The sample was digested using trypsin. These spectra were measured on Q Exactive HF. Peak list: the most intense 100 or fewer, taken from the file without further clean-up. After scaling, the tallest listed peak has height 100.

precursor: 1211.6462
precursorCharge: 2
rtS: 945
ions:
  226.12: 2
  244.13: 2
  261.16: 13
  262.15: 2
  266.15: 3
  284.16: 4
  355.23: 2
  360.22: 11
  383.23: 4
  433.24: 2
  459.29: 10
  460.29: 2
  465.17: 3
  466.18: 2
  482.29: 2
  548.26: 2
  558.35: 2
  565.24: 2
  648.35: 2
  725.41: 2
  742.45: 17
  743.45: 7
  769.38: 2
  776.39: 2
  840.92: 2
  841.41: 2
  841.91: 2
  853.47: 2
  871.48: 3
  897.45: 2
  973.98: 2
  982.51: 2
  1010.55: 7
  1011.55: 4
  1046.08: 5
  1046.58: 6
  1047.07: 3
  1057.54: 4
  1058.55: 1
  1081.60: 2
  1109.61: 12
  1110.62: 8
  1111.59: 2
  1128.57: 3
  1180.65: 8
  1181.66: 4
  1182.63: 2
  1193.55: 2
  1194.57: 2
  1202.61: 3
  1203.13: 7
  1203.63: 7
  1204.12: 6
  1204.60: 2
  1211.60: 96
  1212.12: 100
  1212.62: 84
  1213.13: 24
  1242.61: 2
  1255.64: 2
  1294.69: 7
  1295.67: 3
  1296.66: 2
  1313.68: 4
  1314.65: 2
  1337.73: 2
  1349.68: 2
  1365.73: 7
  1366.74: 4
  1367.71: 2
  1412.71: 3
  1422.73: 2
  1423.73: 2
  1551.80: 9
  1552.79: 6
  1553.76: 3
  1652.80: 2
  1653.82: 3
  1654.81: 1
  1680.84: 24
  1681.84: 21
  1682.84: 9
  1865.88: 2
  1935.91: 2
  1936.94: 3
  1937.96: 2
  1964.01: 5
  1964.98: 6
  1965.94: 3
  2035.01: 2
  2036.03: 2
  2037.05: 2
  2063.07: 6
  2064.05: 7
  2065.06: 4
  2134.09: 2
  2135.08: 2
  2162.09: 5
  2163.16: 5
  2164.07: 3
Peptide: AMEAPLRQIVANAGEEPSVVVNK (0.99)
Elemental formula: C104H176N30O34S
Calculated mass: 2421.2686 Da
Matched intensity: 42%
Residues whose order the peaks leave open: A1-E3, A4-Q8, P17-S18, N22-K23
Annotated peaks:
244.13  y(2)-NH3
261.16  y(2)
266.15  internal PSV-H2O
284.16  internal PSV
360.22  y(3)
383.23  internal PSVV
459.29  y(4)
460.29  y(4) M+1
558.35  y(5)
725.41  y(7)-NH3
742.45  y(7)
743.45  y(7) M+1
776.39  b(15)^2
840.92  b(16)^2
841.41  b(16)^2 M+1
841.91  b(16)^2 M+2
853.47  y(8)-H2O
871.48  y(8)
897.45  b(8)
973.98  b(19)-NH3^2
982.51  b(19)^2
1010.55  b(9)
1011.55  b(9) M+1
1046.08  y(20)^2
1046.58  y(20)^2 M+1
1047.07  y(20)^2 M+2
1057.54  y(10)
1058.55  y(10) M+1
1109.61  b(10)
1110.62  b(10) M+1
1128.57  y(11)
1180.65  b(11)
1181.66  b(11) M+1
1203.13  p-NH3^2
1203.63  p-NH3^2 M+1
1242.61  y(12)
1294.69  b(12)
1295.67  y(13)-H2O
1296.66  y(13)-NH3
1313.68  y(13)
1337.73  a(13)
1365.73  b(13)
1366.74  b(13) M+1
1412.71  y(14)
1422.73  b(14)
1423.73  b(14) M+1
1551.80  b(15)
1552.79  b(15) M+1
1680.84  b(16)
1681.84  b(16) M+1
1682.84  b(16) M+2
1964.01  b(19)
2063.07  b(20)
2162.09  b(21)